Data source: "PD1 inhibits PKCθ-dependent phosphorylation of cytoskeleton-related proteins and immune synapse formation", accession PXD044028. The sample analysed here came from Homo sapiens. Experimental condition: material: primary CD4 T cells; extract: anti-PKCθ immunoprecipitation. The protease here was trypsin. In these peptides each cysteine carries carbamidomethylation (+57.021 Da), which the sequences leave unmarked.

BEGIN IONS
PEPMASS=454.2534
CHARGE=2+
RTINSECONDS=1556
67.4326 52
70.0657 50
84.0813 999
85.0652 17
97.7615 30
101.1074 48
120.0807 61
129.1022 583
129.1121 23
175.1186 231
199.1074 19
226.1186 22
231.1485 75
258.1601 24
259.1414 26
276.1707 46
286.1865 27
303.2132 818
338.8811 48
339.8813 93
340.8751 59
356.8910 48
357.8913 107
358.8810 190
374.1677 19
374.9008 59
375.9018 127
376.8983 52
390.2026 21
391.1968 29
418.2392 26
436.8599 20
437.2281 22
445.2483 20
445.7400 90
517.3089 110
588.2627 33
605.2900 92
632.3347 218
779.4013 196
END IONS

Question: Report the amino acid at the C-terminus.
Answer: R, arginine.

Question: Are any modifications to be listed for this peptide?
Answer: No, nothing to report.

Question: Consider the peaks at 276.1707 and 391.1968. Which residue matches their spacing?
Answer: Between the peaks lies a gap of 115.0261, matching aspartate (D), for which the residue mass is 115.0269.

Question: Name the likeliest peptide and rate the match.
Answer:
* KFDVDKR (confidence 99%)

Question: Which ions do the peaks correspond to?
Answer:
84.0813	imm(K-NH3)
303.2132	y2
175.1186	y1
632.3347	y5
779.4013	y6
517.3089	y4
605.2900	b5
445.7400	precursor-NH3++
120.0807	imm(F)
101.1074	a1
276.1707	b2
588.2627	b5-NH3
391.1968	b3
286.1865	y2-NH3
259.1414	b2-NH3
418.2392	y3
258.1601	b2-H2O
129.1121	imm(R)
390.2026	y6++
445.2483	precursor-H2O++
374.1677	b3-NH3

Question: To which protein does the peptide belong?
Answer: Trinucleotide repeat-containing gene 6B protein (TNRC6B, Q9UPQ9), residues 1094 to 1100.

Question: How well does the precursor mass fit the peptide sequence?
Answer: Since the calculated m/z is 454.2534, the error works out to -0.1 ppm.

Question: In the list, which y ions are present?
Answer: y1, y2, y3, y4, y5 and y6.

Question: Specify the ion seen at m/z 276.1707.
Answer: m/z 276.1707, ion b2, the first 2 residues (KF), charge 1+.